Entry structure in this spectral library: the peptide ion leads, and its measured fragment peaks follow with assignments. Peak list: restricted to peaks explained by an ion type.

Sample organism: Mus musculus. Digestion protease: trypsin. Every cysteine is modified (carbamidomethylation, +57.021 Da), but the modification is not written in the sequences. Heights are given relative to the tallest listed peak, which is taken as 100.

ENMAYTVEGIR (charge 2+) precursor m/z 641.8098
226.0850 5% = b2-18,
227.0647 5% = b2-17,
328.1950 5% = y3-17,
345.2278 5% = y3,
357.1246 10% = b3-18,
474.2662 7% = y4,
573.3316 8% = y5,
656.3748 5% = y6-18,
674.3820 59% = y6,
819.4374 13% = y7-18,
837.4421 100% = y7,
891.4498 5% = y8-17,
908.4788 85% = y8,
995.4164 6% = b9,
1022.4821 5% = y9-17,
1039.5143 22% = y9
Confidence in the match: 0.99

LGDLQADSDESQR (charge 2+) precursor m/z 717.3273
286.1358 15% = b3,
371.2287 11% = a4,
390.2088 3% = y3,
399.2224 9% = b4,
414.1962 5% = GDLQ internal,
499.2853 3% = a5,
509.2640 3% = b5-18,
519.2499 10% = y4,
527.2778 14% = b5,
581.2915 4% = b6-17,
598.3147 5% = b6,
634.2747 6% = y5,
652.2758 3% = y12-17^2,
713.3448 4% = b7,
721.3083 24% = y6,
819.3086 2% = y7-17,
836.3317 49% = y7,
889.3524 6% = y8-18,
907.3696 83% = y8,
915.4072 2% = b9,
1035.4281 47% = y9,
1148.5150 5% = y10,
1320.5581 5% = y12,
1433.6460 100% = precursor
Confidence in the match: 0.99